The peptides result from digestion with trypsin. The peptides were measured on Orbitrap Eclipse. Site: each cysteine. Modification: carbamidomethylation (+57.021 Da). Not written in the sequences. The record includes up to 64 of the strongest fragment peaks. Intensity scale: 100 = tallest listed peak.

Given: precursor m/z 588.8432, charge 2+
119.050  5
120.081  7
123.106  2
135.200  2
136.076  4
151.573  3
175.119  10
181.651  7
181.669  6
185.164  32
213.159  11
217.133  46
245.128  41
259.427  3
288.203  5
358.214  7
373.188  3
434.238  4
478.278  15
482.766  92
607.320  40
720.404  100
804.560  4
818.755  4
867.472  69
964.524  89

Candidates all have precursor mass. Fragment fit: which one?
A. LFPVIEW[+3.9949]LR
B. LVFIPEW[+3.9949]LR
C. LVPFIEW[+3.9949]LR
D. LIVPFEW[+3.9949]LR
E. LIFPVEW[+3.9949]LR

Chosen: C (LVPFIEW[+3.9949]LR). Tally of matched b and y ions: 6 for A, 7 for B, 10 for C, 4 for D and 4 for E.

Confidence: high, 90%
Annotated peaks:
mz,ion
120.081,immonium F
175.119,y1
185.164,a2
213.159,b2
217.133,int. PF-CO
245.128,int. PF
288.203,y2
358.214,int. PFI
434.238,y6 2+
478.278,y3
482.766,y7 2+
607.320,y4
720.404,y5
867.472,y6
964.524,y7